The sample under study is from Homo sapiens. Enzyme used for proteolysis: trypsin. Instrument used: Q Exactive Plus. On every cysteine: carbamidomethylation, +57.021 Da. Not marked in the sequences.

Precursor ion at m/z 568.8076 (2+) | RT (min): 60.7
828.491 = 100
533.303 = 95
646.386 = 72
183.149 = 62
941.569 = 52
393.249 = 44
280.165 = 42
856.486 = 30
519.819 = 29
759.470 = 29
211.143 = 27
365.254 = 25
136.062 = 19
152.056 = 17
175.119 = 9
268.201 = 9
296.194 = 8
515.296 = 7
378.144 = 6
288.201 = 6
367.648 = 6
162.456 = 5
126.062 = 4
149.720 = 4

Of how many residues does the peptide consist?
Length: 10 residues.

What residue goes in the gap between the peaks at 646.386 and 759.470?
The two peaks differ by 113.084; this matches leucine or isoleucine (L/I), residue mass 113.084.

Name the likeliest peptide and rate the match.
PLS[Phospho]LIGSTLR
Confidence: high, 99%

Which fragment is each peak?
mz,ion
175.119,y1
288.201,y2
533.303,y5
646.386,y6
759.470,y7
211.143,b2
378.144,b3
515.296,y5-H2O
828.491,y8-H3PO4
941.569,y9-H3PO4
280.165,b3-H3PO4
393.249,b4-H3PO4
183.149,a2
519.819,prec-H3PO4^2